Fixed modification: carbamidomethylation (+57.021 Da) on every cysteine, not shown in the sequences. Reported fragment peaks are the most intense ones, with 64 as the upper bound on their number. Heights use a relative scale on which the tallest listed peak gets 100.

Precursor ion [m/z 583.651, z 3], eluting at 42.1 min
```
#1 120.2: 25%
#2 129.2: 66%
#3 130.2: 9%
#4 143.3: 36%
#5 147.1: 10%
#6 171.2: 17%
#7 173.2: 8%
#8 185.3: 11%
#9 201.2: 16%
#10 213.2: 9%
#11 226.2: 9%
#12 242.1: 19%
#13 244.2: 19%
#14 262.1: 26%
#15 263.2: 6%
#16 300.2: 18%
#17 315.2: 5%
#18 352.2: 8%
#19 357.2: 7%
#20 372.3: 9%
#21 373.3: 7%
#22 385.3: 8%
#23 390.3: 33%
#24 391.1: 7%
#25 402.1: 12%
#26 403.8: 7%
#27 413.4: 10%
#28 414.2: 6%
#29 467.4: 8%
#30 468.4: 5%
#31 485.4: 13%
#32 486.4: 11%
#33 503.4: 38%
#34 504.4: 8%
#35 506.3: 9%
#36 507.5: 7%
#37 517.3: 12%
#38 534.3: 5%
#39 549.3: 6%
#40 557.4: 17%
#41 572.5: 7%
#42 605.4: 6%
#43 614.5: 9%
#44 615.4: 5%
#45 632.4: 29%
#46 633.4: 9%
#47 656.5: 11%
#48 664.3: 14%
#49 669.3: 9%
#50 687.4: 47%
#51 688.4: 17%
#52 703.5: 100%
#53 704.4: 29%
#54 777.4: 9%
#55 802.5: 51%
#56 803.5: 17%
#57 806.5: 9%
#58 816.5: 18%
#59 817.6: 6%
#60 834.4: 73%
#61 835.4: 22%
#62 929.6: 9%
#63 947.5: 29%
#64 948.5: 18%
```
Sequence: GIDKASDFLVAEIKDK - high, 99%
Elemental formula: C78H129N19O26; Monoisotopic mass: 1747.9356 Da; Matched intensity: 70%; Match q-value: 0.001
Fragment ions:
y1: 147.1
y2: 262.1
y3: 390.3
y4: 503.4
y5: 632.4
y6: 703.5
y6(2+): 352.2
y7: 802.5
b2: 171.2
b5: 485.4
b6: 572.5
b7: 687.4
b8: 834.4
b9: 947.5
y1-H2O: 129.2
y2-H2O: 244.2
y3-H2O: 372.3
b5-H2O: 467.4
b7-H2O: 669.3
a2: 143.3
imm F: 120.2
y3 iso1: 391.1
y4 iso1: 504.4
y5 iso1: 633.4
b7 iso1: 688.4
y6 iso1: 704.4
y7 iso1: 803.5
b8 iso1: 835.4
b9 iso1: 948.5

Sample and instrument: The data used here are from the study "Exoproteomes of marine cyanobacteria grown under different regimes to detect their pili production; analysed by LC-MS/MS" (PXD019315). The sample material stems from Synechococcus sp. Sample conditions: strain: WH7803; genotype: wild type; medium: ASW medium. The digesting enzyme was trypsin. MS/MS on Orbitrap Fusion, fragmentation by HCD. Fragment masses are of low resolution, good to about 0.5 m/z.